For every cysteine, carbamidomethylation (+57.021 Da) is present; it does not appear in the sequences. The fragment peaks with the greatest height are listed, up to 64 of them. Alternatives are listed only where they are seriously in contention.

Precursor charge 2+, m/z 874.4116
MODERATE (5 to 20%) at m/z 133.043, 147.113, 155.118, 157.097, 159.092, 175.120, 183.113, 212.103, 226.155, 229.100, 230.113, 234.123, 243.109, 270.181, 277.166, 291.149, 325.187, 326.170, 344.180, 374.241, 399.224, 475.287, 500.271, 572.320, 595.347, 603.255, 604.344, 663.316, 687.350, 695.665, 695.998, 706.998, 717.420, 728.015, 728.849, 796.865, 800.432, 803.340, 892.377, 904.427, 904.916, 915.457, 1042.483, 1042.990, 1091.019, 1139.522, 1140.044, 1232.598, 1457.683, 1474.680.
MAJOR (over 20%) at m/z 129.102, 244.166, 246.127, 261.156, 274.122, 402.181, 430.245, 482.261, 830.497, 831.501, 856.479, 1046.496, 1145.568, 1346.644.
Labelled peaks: 147.113 [y1 +K], 244.166 [y2 +P], 430.245 [y3 +W], 572.320 [y5 +AA], 687.350 [y6 +D], 800.432 [y7 +I], 915.457 [y8 +D], 1046.496 [y9 +M], 1145.568 [y10 +V], 1232.598 [y11 +S], 1346.644 [y12 +N], 274.122 [b2 +CL], 402.181 [b3 +Q], 603.255 [b5 +NS], 129.102 [y1-H2O], 226.155 [y2-H2O], 1457.683 [y13-NH3], 728.849 [y13-H2O++], 133.043 [a1], 246.127 [a2], 243.109 [internal QN], 159.092 [Imm-W]
Rank 1: CLQNSVMDIDAAWPK
Reliability: near certain
Mods: only the fixed ones | Precursor error: +1.0 ppm | Intensity explained: 53% | Backbone bonds with an ion: 12 of 14 | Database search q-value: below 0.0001 | Neutral mass: 1746.809 Da

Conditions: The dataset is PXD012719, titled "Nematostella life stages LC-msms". The sample material stems from Nematostella vectensis. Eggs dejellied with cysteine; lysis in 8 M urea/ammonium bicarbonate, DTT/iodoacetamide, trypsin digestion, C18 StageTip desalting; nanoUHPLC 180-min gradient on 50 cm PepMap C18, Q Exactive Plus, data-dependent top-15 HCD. Digestion protease: trypsin. Acquired with HCD fragmentation.